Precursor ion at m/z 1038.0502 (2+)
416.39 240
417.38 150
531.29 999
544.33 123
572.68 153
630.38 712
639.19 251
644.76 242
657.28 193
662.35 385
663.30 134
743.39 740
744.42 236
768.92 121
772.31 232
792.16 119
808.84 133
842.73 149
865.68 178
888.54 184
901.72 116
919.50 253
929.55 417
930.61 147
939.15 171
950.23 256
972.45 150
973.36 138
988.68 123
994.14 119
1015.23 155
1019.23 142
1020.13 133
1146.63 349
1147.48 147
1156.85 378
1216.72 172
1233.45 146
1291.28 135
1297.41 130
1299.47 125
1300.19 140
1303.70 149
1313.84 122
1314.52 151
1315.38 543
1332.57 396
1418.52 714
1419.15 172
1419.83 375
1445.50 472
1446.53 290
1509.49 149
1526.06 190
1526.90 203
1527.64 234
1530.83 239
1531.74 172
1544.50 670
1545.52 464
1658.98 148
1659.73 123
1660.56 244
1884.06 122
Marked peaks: 416.39 (y3 +LQR); 531.29 (y4 +D); 630.38 (y5 +V); 743.39 (y6 +I); 842.73 (y7 +V); 929.55 (y8 +S); 1156.85 (y10 +LN); 1303.70 (y11 +F); 1418.52 (y12 +D); 544.33 (b5); 657.28 (b6 +I); 772.31 (b7 +D); 919.50 (b8 +F); 1146.63 (b10 +LN); 1233.45 (b11 +S); 1332.57 (b12 +V); 1445.50 (b13 +I); 639.19 (b6-18); 1314.52 (b12-18); 1526.90 (b14-18); 1527.64 (b14-17); 1884.06 (b17-17); 1659.73 (b15 or y14); 930.61 (y8 M+1); 1147.48 (b10 M+1); 1446.53 (b13 M+1)
Best match: AQESQIDFLNSVIVDLQR (0.99)
Modifications: none | Chemical formula: C90H147N25O31 | Calculated monoisotopic mass: 2074.0695 Da | Error: +7.9 ppm | Bond coverage: 10 of 17 | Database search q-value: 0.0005 | Source protein: CAP-Gly domain-containing linker protein 1 (CLIP1, P30622) | Location: 1318-1335 | Organism: Homo sapiens | Precursor neutral mass: 2074.086 Da | Stretches of unproven order: A1-Q5, L9-N10, L16-R18

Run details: The specimen is from Homo sapiens. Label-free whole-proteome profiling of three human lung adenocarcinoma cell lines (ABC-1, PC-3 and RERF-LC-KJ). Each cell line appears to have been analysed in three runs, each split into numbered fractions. Experimental condition: strain: RERF-LC-KJ; material: cells; health: lung adenocarcinoma. Digestion: trypsin. Instrument and fragmentation method: LTQ Orbitrap, CID. The fragment scans are low resolution (about ±0.5 m/z).